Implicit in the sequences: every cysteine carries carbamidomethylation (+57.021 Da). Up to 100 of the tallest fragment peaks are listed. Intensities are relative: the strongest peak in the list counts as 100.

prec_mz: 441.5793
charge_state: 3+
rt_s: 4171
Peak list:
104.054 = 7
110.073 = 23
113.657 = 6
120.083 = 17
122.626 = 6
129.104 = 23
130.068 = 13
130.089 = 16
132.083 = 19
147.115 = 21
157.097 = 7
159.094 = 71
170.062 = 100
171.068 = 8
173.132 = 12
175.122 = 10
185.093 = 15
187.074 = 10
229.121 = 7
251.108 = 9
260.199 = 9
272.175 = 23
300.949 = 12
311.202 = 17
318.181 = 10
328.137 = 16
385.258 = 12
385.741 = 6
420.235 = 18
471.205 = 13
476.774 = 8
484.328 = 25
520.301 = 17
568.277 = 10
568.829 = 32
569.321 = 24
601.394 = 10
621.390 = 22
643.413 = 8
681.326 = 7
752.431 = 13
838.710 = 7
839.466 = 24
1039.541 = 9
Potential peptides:
#1 WPSLSMHVLPR	almost certain, 99%
PTMs: none; Chemical formula: C61H95N17O14S; Theoretical neutral mass: 1321.6965 Da; Explained intensity: 43%; Protein: Laminin subunit alpha-5 (LAMA5, O15230); Protein positions: 3363-3373; Protein's organism: Homo sapiens; Neutral mass: 1321.716 Da; Residues the ladder does not order: none
Peaks accounted for: 175.122 -> y1, 272.175 -> y2, 385.258 -> y3, 484.328 -> y4, 621.390 -> y5, 311.202 -> y5(2+), 752.431 -> y6, 839.466 -> y7, 420.235 -> y7(2+), 476.774 -> y8(2+), 520.301 -> y9(2+), 568.829 -> y10(2+), 104.054 -> imm M, 110.073 -> imm H, 159.094 -> imm W

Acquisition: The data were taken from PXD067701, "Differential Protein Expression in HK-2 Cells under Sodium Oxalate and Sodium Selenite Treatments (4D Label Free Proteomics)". The sample comes from Homo sapiens. Recorded for this sample: strain: HK-2; material: cells; treatment: sodium oxalate. The sample was digested using trypsin. Mass spectrometer Q Exactive, fragmentation HCD.